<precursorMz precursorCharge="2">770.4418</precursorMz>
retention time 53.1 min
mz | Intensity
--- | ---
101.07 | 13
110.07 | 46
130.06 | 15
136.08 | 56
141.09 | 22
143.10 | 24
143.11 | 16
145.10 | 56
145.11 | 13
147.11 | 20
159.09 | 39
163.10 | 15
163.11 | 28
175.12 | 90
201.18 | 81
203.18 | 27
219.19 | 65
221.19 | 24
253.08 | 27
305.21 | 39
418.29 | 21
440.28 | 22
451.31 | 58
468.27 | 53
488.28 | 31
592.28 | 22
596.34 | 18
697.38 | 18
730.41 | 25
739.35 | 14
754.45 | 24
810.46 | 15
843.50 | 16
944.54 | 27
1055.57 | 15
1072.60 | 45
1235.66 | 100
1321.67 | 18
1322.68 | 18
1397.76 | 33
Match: [+304.2054]-YQTIIELAER
Confidence: secure, 99%
PTMs: an iTRAQ 8-plex tag on the N-terminus
Monoisotopic mass: 1538.8611 Da
Precursor mass error: +5.1 ppm
Bonds covered: 6 of 9
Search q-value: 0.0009
Neutral mass: 1538.869 Da
Order not shown by the fragments: I5-E6, L7-E9
Explained peaks: 101.07 [immonium Q]; 136.08 [immonium Y]; 175.12 [y1]; 440.28 [a1]; 468.27 [b1]; 488.28 [y4]; 596.34 [b2]; 697.38 [b3]; 730.41 [y6]; 810.46 [b4]; 843.50 [y7]; 944.54 [y8]; 1055.57 [y9-17]; 1072.60 [y9]

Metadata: Sample: Penaeus vannamei. Sample conditions: material: hepatopancreas; treatment: white spot syndrome virus infection; time: 12 h post infection. Proteins were subjected to digestion with trypsin. Run on Q Exactive HF.